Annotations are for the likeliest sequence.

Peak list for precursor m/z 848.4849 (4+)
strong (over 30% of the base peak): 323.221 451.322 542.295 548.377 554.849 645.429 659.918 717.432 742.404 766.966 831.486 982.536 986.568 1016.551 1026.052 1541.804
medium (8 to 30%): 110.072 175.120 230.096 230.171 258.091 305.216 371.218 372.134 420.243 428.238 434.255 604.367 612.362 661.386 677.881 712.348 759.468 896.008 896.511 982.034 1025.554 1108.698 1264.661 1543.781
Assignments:
451.322 → y1 +K(tmtpro)
548.377 → y2 +P
645.429 → y3 +P
323.221 → y3 2+
759.468 → y4 +N
1016.551 → y6 +PC(cam)
434.255 → b1 +(tmtpro)-E
1108.698 → b4 +K(tmtpro)IE
554.849 → b4 2+
659.918 → b6 2+ +PI
717.432 → b7 2+ +D
766.966 → b8 2+ +V
831.486 → b9 2+ +E
896.008 → b10 2+ +E
982.034 → b12 2+ +GD
1025.554 → b13 2+ +S
230.096 → internal PC(cam)-CO
258.091 → internal PC(cam)
372.134 → internal PC(cam)N
305.216 → cleaved tag
896.511 → b10 2+ isotope
982.536 → b12 2+ isotope
1026.052 → b13 2+ isotope
What it could be:
* (tmtpro)-EK(tmtpro)IEPIDVEEGDSIVLPC(cam)NPPK(tmtpro)	90%
Mods: a TMTpro tag on the N-terminus, a TMTpro tag on K2, carbamidomethylation on C18 and a TMTpro tag on K22
Calculated monoisotopic mass: 3389.8574 Da
Precursor error: +15.6 ppm
Explained intensity: 69%
Cleavages seen: 14 of 21
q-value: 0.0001
Protein: Neural cell adhesion molecule L1-like protein (Chl1, P70232)
Precursor neutral mass: 3389.910 Da
Order not fixed by the main ion series: K2-E4, P5-I6, G11-D12, I14-L16, P17-C18

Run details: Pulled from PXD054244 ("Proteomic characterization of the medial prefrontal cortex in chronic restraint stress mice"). The specimen is from Mus musculus. Recorded for this sample: material: medial prefrontal cortex. The enzyme used for digestion was trypsin. Tandem mass spectra were obtained on Orbitrap Fusion Lumos.